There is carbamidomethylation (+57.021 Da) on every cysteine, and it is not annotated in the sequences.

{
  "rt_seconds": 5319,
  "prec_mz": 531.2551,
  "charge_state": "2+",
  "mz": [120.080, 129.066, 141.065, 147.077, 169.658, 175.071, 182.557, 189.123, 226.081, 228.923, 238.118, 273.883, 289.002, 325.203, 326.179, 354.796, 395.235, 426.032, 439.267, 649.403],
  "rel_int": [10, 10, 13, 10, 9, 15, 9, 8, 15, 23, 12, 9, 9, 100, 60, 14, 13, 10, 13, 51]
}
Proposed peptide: SSS(ph)APLIHGL (0.90)
Calculated monoisotopic mass: 1060.4954 Da
Share of listed intensity explained: 65%
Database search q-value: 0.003
From protein: PABIR family member 2 (PABIR2, Q7Z309)
Protein's organism: Homo sapiens
Measured neutral mass: 1060.496 Da
Order not fixed by the main ion series: S3-A4, P5-L6, G9-L10
Fragment annotation:
- 189.123: y2
- 326.179: y3
- 439.267: y4
- 649.403: y6
- 325.203: y6++
- 175.071: b2
- 395.235: y8-H3PO4++
- 147.077: a2

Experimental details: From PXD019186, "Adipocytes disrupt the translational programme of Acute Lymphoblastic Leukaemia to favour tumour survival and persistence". The sample was taken from Homo sapiens. The sample: strain: Nalm-6; material: leukaemia cells isolated from co-culture; health: acute lymphoblastic leukaemia; medium: RPMI 1640 with 10% FBS; extract: phosphopeptides (TiO2 enrichment). Enzymatic digestion was performed using trypsin. MS instrument: Q Exactive.